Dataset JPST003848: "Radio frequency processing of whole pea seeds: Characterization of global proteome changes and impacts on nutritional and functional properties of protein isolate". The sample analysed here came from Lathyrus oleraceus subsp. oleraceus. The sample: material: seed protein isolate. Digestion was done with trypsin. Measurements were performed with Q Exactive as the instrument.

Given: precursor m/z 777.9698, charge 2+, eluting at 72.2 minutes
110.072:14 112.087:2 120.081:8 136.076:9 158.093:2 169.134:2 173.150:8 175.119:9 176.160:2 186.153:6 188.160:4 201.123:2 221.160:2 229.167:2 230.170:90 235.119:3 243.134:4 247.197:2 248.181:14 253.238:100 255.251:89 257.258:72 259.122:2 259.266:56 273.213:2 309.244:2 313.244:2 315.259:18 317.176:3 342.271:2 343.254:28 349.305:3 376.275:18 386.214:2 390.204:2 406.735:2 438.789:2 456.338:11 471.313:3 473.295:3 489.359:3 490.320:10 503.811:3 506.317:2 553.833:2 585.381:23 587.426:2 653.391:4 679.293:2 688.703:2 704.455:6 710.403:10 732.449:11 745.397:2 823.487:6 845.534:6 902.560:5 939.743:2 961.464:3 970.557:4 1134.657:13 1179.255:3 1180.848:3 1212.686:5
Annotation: y(1) +K(tmt) (376.28); y(2) +N (490.32); y(4) +GY (710.40); y(5) +L (823.49); y(6) +F (970.56); y(8) +IE (1212.69); b(1) +(tmt)-I (343.25); b(2) +I (456.34); b(3) +E (585.38); b(4) +F (732.45); b(5) +L (845.53); b(6) +G (902.56); y(2)-NH3 (473.30); a(1) (315.26); a(4) (704.46); int(IEF) (390.20); imm F (120.08); imm Y (136.08); whole tag (230.17)
Likeliest peptide: (tmt)-IIEFLGYNK(tmt), firm
PTMs: a TMT 6/10/11-plex tag on the N-terminus and a TMT 6/10/11-plex tag on K9
Chemical formula: C69[13C]8H121N13[15N]2O18
Monoisotopic mass: 1553.9223 Da
Mass error: +1.8 ppm
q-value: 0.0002
Source protein: protein disulfide-isomerase (KIW84_058213, A0A9D4X5R9)
Residues: 265-273
Organism: Pisum sativum
Measured neutral mass: 1553.925 Da
Residues whose order the peaks leave open: none